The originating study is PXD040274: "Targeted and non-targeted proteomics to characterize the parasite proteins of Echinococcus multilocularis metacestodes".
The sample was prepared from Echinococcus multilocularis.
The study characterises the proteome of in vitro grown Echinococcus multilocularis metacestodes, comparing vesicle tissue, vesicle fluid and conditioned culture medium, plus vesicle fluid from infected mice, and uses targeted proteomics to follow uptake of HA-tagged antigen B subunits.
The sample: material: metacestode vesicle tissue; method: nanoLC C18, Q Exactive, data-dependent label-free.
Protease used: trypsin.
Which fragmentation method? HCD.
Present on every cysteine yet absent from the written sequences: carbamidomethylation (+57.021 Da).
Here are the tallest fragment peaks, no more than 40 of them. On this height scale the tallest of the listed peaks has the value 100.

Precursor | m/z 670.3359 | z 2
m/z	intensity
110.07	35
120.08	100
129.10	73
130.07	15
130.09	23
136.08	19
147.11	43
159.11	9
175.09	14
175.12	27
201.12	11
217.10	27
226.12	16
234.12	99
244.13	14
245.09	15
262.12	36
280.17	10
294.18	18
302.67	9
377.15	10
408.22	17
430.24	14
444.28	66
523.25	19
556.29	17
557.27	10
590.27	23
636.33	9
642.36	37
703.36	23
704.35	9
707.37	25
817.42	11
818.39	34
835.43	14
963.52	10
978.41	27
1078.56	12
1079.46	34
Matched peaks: 120.08 is Imm-F | 129.10 is y1-H2O | 130.09 is y1-NH3 | 147.11 is y1 | 234.12 is a2 | 244.13 is internal DK | 245.09 is b2-NH3 | 262.12 is b2 | 294.18 is y2 | 408.22 is y3 | 523.25 is y4 | 636.33 is y5 | 707.37 is y6 | 817.42 is b7 | 835.43 is y7 | 963.52 is y8 | 1078.56 is y9
Candidate: NFDKQAIDNFK
P(correct): 0.99
Alternatives: -
Error: +0.3 ppm